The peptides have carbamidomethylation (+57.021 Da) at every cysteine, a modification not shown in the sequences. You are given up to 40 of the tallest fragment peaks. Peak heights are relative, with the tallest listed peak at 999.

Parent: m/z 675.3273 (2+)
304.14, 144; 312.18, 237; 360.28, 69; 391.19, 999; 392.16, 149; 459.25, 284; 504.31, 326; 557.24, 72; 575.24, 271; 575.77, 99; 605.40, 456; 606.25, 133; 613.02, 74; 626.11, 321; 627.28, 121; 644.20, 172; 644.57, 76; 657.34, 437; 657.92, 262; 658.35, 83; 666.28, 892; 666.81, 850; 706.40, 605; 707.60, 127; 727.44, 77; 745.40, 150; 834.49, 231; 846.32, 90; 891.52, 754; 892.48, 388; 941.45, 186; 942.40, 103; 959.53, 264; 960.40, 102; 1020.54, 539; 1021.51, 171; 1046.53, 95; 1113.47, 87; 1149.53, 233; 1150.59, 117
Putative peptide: VTEEGQTTLSER (confident)
Mods: none | Chemical formula: C54H92N16O24 | Calculated mass: 1348.6470 Da | Mass error: -5.2 ppm | Share of listed intensity explained: 79% | Bond coverage: 10 of 11 | Protein's organism: Prymnesium parvum | Order taken from the database: E11-R12
Labelled peaks: 304.14 (y2), 312.18 (b3-H2O), 391.19 (y3), 392.16 (y3 13C), 459.25 (b4), 504.31 (y4), 575.24 (y10++), 605.40 (y5), 606.25 (y5 13C), 626.11 (y11++), 644.20 (b6), 666.28 (precursor-H2O++), 706.40 (y6), 707.60 (y6 13C), 727.44 (b7-H2O), 745.40 (b7), 834.49 (y7), 846.32 (b8), 891.52 (y8), 892.48 (y8 13C), 941.45 (b9-H2O), 942.40 (b9-H2O 13C), 959.53 (b9), 960.40 (b9 13C), 1020.54 (y9), 1021.51 (y9 13C), 1046.53 (b10), 1149.53 (y10), 1150.59 (y10 13C)

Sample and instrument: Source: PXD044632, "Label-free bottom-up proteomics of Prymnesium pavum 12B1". The sample comes from Prymnesium parvum. Experimental condition: strain: 12B1; material: lyophilized cell pellet; extract: tryptic peptides (urea/SDS lysate). Protease used: trypsin. Fragmentation: CID; instrument: Orbitrap Fusion. Low-resolution MS/MS; allow 0.5 m/z on fragment masses.